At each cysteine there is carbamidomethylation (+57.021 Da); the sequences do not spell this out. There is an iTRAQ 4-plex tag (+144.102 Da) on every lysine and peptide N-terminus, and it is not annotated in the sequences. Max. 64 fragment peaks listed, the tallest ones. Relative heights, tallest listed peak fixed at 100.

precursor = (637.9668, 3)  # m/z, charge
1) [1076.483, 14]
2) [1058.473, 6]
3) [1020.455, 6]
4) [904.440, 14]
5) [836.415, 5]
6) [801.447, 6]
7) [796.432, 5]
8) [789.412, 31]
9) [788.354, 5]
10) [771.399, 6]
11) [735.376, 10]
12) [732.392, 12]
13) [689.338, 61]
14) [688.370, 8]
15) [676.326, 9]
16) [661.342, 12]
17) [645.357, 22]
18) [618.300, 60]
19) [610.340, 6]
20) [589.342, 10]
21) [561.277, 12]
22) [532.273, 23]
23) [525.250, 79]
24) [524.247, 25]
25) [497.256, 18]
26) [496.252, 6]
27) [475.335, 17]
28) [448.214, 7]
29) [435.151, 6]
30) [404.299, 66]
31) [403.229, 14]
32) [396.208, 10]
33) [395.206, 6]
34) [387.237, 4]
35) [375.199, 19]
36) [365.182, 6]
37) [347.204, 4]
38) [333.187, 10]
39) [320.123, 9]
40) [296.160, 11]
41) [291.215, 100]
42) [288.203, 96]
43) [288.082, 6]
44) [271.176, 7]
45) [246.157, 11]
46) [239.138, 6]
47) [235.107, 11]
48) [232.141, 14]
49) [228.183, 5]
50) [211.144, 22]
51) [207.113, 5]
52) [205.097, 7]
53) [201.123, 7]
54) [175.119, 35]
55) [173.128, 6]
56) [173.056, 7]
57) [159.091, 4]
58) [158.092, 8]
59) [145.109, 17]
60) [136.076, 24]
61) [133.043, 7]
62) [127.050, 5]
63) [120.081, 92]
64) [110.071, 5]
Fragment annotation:
y1: 175.119
y2: 288.203
y3: 403.229
y4: 532.273
y5: 645.357
y6: 732.392
y7: 789.412
y7(2+): 395.206
y8: 904.440
y10: 1076.483
b1: 246.157
b2: 375.199
b3: 561.277
b4: 618.300
b5: 689.338
b6: 836.415
y1-17: 158.092
y2-17: 271.176
y7-18: 771.399
y10-18: 1058.473
a2: 347.204
a5: 661.342
int. GD: 173.056
int. SL-28: 173.128
int. SL: 201.123
int. FG: 205.097
int. GDD: 288.082
int. FGD: 320.123
int. FGDD: 435.151
imm(F): 120.081
imm(W): 159.091
intact tag: 145.109
Candidate: TEWGAFGDDGSLEDIR
Confidence in the match: 99%
Modifications: only the fixed ones
Molecular formula: C80[13C]3H122N21[15N]O30
Error: +0.9 ppm
Share of listed intensity explained: 55%
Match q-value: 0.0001
Protein match: Hexokinase-1 (Hk1, P17710)
Position in protein: 315-330
Observed mass: 1910.879 Da
Order taken from the database: G7-D8

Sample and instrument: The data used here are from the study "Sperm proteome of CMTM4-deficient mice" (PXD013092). Organism(s): Mus musculus. The sample: material: sperm; itraq mix: Cmtm4 knockout and wild type. Proteolytic enzyme: trypsin. Source instrument: Q Exactive.